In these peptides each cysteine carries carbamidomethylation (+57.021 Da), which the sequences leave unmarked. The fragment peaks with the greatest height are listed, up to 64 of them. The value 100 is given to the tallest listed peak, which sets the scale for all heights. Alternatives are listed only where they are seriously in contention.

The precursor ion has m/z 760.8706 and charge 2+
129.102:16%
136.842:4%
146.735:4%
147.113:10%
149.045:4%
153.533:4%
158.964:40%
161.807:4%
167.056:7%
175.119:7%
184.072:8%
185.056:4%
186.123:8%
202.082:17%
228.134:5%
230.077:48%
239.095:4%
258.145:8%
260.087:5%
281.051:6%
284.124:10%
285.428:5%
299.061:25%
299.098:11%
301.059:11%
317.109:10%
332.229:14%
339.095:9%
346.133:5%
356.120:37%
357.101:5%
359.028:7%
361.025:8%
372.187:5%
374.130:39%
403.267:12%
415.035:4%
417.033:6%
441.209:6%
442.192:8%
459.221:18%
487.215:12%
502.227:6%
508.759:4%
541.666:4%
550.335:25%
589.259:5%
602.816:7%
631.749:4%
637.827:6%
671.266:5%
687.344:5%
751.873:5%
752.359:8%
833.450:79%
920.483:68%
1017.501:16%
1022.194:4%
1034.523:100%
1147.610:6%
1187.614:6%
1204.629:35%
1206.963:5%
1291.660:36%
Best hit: NDSGINSPADFAGKK
ID confidence: 99%
Chemical formula: C64H101N19O24
Calculated mass: 1519.7267 Da
Share of listed intensity explained: 76%
Bonds covered: 10 of 14
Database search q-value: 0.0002
Neutral mass: 1519.727 Da
Stretches of unproven order: N1-D2, P8-D10, G13-K14
Peak assignments: 129.102 y_1-H2O, 147.113 y_1, 186.123 int(GK), 202.082 a_2, 228.134 int(IN), 230.077 b_2, 258.145 int(SGI), 260.087 int(DSG), 284.124 int(PAD), 299.098 b_3-H2O, 317.109 b_3, 332.229 y_3, 346.133 a_4, 356.120 b_4-H2O, 357.101 b_4-NH3, 372.187 int(SGIN), 374.130 b_4, 403.267 y_4, 459.221 a_5, 487.215 b_5, 502.227 int(PADFA), 508.759 y_10-H2O++, 550.335 y_5, 602.816 y_12++, 637.827 y_13-NH3++, 671.266 b_7-NH3, 752.359 precursor-NH3++, 833.450 y_8, 920.483 y_9, 1017.501 y_10-NH3, 1034.523 y_10, 1147.610 y_11, 1187.614 y_12-NH3, 1204.629 y_12, 1291.660 y_13

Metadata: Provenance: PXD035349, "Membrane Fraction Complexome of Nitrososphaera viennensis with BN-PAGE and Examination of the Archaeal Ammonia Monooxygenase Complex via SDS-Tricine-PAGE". This sample is of Nitrososphaera viennensis EN76 origin. Digestion was done with trypsin. The spectra were recorded on Q Exactive HF. Fragment peaks have been charge-reduced to 1+ wherever their charge could be determined.